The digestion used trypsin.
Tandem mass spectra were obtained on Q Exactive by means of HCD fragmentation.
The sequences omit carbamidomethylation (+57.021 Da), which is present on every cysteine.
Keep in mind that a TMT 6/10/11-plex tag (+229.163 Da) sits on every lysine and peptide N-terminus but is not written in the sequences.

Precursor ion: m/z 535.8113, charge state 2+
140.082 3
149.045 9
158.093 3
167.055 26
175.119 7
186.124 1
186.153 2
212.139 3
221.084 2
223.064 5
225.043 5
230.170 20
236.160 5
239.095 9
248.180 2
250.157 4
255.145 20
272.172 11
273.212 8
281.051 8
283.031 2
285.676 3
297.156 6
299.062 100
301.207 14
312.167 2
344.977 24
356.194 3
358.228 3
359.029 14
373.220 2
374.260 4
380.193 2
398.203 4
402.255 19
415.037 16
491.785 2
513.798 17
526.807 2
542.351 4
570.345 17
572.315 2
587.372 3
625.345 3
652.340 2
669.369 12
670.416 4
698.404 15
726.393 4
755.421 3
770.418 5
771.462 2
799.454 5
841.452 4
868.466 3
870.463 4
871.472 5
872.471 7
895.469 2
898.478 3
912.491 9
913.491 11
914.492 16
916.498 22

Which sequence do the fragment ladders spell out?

At charge 2+, a precursor m/z of 535.8113 gives a neutral mass of 1069.608 Da.

y ladder, read from the C-terminal end, beginning with water plus a proton (19.018):
y1 175.119: +156.101 = R
y2 272.172: +97.053 = P
y3 373.220: +101.048 = T
y5 572.315: +199.095 = a gap that could be A + Q
y6 669.369: +97.054 = P
y7 770.418: +101.049 = T
Beyond the last y ion, up to the whole peptide (MH+): 300.20 = A with the terminal +229.16

b series (read from the N-terminus; start 1.007, a proton):
b1 301.207: +300.200 = A with the terminal +229.16
b2 402.255: +101.048 = T
b4 570.345: +168.090 = a gap that could be A + P
b5 698.404: +128.059 = Q
b6 799.454: +101.050 = T
MH+ less water exceeds the last b ion by 253.15, corresponding to a gap that could be P + R

From b 570.345, y 572.315 and the neutral mass: 71.04 = A

Peptide match ATPAQTPR; calc. mass 1069.608 Da.

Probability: 0.99
Peak identities:
* 158.09 = y1-NH3
* 175.12 = y1
* 230.17 = intact tag
* 255.15 = y2-NH3
* 272.17 = y2
* 273.21 = a1
* 297.16 = PAQ internal
* 301.21 = b1
* 356.19 = y3-NH3
* 373.22 = y3
* 374.26 = a2
* 398.20 = TPAQ internal
* 402.26 = b2
* 526.81 = parent-H2O++
* 542.35 = a4
* 570.35 = b4
* 572.32 = y5
* 652.34 = y6-NH3
* 669.37 = y6
* 698.40 = b5
* 770.42 = y7
* 771.46 = a6
* 799.45 = b6